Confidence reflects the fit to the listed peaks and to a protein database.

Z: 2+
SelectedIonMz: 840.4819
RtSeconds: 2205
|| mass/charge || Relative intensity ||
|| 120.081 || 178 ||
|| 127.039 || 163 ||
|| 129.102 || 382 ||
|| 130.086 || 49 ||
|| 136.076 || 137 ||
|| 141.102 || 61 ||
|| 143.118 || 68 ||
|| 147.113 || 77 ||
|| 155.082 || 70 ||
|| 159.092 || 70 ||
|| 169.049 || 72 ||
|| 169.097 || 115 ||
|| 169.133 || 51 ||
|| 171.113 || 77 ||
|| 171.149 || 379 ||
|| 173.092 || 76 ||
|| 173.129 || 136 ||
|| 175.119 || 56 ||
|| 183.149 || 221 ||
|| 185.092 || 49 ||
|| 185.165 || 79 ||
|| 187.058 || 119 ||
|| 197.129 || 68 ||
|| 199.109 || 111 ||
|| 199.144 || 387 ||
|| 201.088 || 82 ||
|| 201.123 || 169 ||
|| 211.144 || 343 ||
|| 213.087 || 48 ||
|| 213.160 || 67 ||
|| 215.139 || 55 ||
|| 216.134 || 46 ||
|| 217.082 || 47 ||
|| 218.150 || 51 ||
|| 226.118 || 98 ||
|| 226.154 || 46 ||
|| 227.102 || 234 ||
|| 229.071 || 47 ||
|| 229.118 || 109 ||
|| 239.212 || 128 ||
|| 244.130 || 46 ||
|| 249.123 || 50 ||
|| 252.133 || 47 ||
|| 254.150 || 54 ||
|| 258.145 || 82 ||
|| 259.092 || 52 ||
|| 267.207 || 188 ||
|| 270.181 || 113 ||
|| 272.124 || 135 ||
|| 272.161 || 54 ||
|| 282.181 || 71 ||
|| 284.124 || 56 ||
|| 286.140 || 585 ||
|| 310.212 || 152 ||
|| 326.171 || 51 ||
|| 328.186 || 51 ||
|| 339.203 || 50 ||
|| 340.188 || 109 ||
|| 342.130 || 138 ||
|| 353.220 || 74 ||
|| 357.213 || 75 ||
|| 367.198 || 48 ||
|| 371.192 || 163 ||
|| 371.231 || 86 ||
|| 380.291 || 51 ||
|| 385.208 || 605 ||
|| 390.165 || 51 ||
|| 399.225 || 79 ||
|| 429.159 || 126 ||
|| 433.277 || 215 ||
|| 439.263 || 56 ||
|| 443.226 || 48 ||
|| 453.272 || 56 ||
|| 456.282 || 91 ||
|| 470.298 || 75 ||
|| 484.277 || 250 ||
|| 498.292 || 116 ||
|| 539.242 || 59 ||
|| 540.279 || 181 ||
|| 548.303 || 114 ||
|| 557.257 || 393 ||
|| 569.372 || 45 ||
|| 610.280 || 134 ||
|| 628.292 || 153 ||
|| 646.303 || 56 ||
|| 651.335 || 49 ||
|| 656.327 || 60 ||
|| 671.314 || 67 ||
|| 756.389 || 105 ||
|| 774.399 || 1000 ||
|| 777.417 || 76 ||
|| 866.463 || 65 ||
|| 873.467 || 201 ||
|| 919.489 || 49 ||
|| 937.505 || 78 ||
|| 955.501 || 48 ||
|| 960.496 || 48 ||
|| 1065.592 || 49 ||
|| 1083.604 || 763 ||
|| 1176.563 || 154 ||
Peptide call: VVIDGLPIVPEDSKAK [0.99]
Molecular formula: C76H130N18O24; Mass error: -0.8 ppm; Backbone bonds with an ion: 9 of 15; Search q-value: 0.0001; Source protein: Eukaryotic translation initiation factor 3 subunit B (PRT1, A0A177D327); Position in protein: 42-57; Measured neutral mass: 1678.949 Da
Peak annotations: 129.102 (y1-H2O+), 130.086 (y1-NH3+), 147.113 (y1+), 171.149 (a2+), 199.144 (b2+), 201.123 (y2-NH3+), 218.150 (y2+), 286.140 (IDG internal), 310.212 (PIV internal), 326.171 (VPE internal), 328.186 (VID internal), 342.130 (PED internal), 385.208 (VIDG internal), 399.225 (IDGL internal), 429.159 (PEDS internal), 433.277 (y4+), 456.282 (a5+), 484.277 (b5+), 548.303 (y5+), 557.257 (PEDSK internal), 628.292 (PEDSKA internal), 651.335 (PIVPED internal), 756.389 (y7-H2O+), 774.399 (y7+), 873.467 (y8+), 1065.592 (y10-H2O+), 1083.604 (y10+)

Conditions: The study profiles surface-exposed and secreted proteins of allergenic fungal conidia by trypsin shaving, comparing the Aspergillus fumigatus surface proteome across growth temperatures and germination stages, and extends the comparison to Alternaria alternata, Penicillium rubens and Cladosporium herbarum. The sample: organism: Alternaria alternata; material: resting conidia. Protease for the digest: trypsin. MS/MS acquired on Q Exactive.